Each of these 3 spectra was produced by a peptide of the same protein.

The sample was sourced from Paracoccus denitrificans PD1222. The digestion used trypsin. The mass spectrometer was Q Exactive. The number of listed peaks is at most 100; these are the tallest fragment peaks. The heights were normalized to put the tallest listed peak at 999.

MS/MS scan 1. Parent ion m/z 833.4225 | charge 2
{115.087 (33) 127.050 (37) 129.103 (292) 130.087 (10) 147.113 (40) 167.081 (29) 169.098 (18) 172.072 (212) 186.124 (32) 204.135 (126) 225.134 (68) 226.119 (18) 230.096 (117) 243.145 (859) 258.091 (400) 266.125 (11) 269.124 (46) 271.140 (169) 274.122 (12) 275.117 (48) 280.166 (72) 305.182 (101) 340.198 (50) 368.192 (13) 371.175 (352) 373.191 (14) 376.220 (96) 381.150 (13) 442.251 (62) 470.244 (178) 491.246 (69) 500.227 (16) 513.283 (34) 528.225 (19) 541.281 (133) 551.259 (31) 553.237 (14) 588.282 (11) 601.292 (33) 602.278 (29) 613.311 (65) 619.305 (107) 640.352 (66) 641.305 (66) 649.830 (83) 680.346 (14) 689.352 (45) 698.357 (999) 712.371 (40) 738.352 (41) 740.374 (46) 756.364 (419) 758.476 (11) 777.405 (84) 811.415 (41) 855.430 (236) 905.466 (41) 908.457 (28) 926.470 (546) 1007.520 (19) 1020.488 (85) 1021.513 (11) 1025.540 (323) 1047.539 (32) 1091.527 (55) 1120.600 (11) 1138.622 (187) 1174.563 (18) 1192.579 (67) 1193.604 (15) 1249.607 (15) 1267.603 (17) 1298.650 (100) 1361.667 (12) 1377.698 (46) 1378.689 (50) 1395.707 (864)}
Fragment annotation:
- y(1), 147.113
- y(2), 204.135
- y(3), 305.182
- y(4), 376.220
- y(5), 491.246
- y(6), 619.305
- y(7), 756.364
- y(8), 855.430
- y(9), 926.470
- y(10), 1025.540
- y(11), 1138.622
- y(12), 1298.650
- y(12)²⁺, 649.830
- y(13), 1395.707
- y(13)²⁺, 698.357
- b(3), 172.072
- b(4), 271.140
- b(5), 368.192
- b(6), 528.225
- b(7), 641.305
- b(8), 740.374
- b(9), 811.415
- b(11), 1047.539
- b(14), 1361.667
- y(1)-H2O, 129.103
- y(1)-NH3, 130.087
- y(2)-H2O, 186.124
- y(6)-H2O, 601.292
- y(6)-NH3, 602.278
- y(7)-H2O, 738.352
- y(9)-H2O, 908.457
- y(10)-H2O, 1007.520
- y(13)-H2O, 1377.698
- y(13)-NH3, 1378.689
- y(13)-H2O²⁺, 689.352
- a(4), 243.145
- a(5), 340.198
- a(6), 500.227
- a(7), 613.311
- int(PC(cam)-CO), 230.096
- int(PC(cam)), 258.091
- int(HQ), 266.125
- int(C(cam)L), 274.122
- int(PC(cam)L), 371.175
- int(C(cam)LV), 373.191
- int(HQD), 381.150
- int(VPC(cam)L), 470.244
- int(PC(cam)LVA), 541.281
- int(PC(cam)LVAV), 640.352
Leading candidate: GGGVPC(cam)LVAVHQDATGK
Match confidence: 0.99

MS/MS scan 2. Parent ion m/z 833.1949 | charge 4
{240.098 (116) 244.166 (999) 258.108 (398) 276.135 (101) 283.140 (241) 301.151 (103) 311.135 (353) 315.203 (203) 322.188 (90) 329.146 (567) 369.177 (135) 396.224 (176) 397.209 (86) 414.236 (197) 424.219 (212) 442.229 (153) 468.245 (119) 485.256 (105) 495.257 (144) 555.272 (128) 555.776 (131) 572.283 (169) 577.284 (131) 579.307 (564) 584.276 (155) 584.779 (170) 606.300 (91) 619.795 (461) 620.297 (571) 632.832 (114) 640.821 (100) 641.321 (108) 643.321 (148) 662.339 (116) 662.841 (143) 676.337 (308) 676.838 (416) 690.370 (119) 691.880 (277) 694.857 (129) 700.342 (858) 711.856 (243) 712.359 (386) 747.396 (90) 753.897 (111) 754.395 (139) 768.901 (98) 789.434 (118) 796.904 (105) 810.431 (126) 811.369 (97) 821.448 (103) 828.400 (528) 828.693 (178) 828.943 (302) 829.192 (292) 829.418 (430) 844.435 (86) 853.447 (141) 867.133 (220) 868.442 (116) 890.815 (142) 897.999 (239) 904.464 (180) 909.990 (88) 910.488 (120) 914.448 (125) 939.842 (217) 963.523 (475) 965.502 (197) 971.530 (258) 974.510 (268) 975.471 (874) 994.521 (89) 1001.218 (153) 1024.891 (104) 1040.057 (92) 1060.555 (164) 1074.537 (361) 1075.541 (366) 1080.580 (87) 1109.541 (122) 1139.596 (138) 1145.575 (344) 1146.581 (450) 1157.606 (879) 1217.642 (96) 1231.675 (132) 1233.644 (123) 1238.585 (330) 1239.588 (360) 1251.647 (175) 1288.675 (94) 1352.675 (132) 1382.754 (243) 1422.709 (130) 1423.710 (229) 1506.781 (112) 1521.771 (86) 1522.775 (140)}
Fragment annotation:
- y(2), 244.166
- y(3), 315.203
- y(5), 577.284
- y(6), 690.370
- y(7), 789.434
- y(8), 904.464
- y(10), 1060.555
- y(11), 1157.606
- y(11)²⁺, 579.307
- y(13), 1382.754
- y(13)²⁺, 691.880
- y(17)²⁺, 897.999
- y(18)²⁺, 971.530
- y(19)²⁺, 1040.057
- y(23)²⁺, 1231.675
- y(23)³⁺, 821.448
- y(24)³⁺, 867.133
- y(25)³⁺, 890.815
- y(26)³⁺, 939.842
- y(27)³⁺, 963.523
- y(28)³⁺, 1001.218
- y(29)³⁺, 1024.891
- b(3), 258.108
- b(4), 329.146
- b(5), 442.229
- b(13), 1251.647
- b(14)²⁺, 694.857
- b(16)²⁺, 796.904
- b(17)²⁺, 853.447
- b(18)²⁺, 909.990
- b(19)²⁺, 974.510
- y(11)-H2O, 1139.596
- y(14)-H2O²⁺, 747.396
- y(20)-H2O²⁺, 1080.580
- b(3)-H2O, 240.098
- b(4)-H2O, 311.135
- b(5)-H2O, 424.219
- b(6)-H2O, 495.257
- b(13)-H2O, 1233.644
- b(17)-H2O²⁺, 844.435
- b(19)-H2O²⁺, 965.502
- a(4), 301.151
- a(5), 414.236
- precursor-H2O⁴⁺, 828.693
- precursor-NH3⁴⁺, 828.943
- int(PGVD), 369.177
- int(PGVDV), 468.245
- precursor-NH3⁴⁺ iso1, 829.192
- b(18)²⁺ iso1, 910.488
Leading candidate: EGAAIAFAHGLNVHFGLIEPKPGVDVIMMAPK
Match confidence: 0.99
Probably mixed in: APLNRPDVMDEIAVFQGASYFR [z=3] - y(2) 322.188, b(4) 396.224, y(4) 572.283, y(5) 643.321, y(6) 700.342, y(7) 828.400, y(8) 975.471, b(9) 994.521, y(9) 1074.537, b(10) 1109.541, y(10) 1145.575, b(11) 1238.585, b(13) 1422.709, b(14) 1521.771

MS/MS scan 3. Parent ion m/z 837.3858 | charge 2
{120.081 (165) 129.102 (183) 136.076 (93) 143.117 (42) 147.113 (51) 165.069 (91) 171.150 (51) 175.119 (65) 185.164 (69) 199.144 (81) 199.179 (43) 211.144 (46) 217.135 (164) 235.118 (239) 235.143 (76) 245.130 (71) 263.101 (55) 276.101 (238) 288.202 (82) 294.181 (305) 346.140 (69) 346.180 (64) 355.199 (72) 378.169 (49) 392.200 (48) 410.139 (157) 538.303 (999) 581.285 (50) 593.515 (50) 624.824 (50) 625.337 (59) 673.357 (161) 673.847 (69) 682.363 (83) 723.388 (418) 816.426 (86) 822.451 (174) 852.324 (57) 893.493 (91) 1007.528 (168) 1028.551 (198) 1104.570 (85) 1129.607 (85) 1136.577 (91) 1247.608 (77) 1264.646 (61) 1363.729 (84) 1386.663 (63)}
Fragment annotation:
- y(1), 147.113
- y(2), 294.181
- y(4), 538.303
- y(6), 723.388
- y(7), 822.451
- y(8), 893.493
- y(9), 1007.528
- y(10), 1136.577
- y(11), 1264.646
- b(2), 263.101
- b(3), 410.139
- b(7), 852.324
- y(1)-H2O, 129.102
- y(11)-NH3, 1247.608
- b(3)-CH4SO, 346.140
- int(PF-CO), 217.135
- int(PF), 245.130
- int(M(ox)Q), 276.101
- int(PFF), 392.200
- imm F, 120.081
Leading candidate: DFM(ox)QENAVGQPFFK
Match confidence: 0.99

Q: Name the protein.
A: Ketol-acid reductoisomerase (NADP(+)) (ilvC, A1B2W3).

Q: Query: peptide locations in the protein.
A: EGAAIAFAHGLNVHFGLIEPKPGVDVIMMAPK (100-131), GGGVPCLVAVHQDATGK (144-160), DFMQENAVGQPFFK (291-304).

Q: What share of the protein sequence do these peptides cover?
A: Out of 340 residues, 63; that is 19%.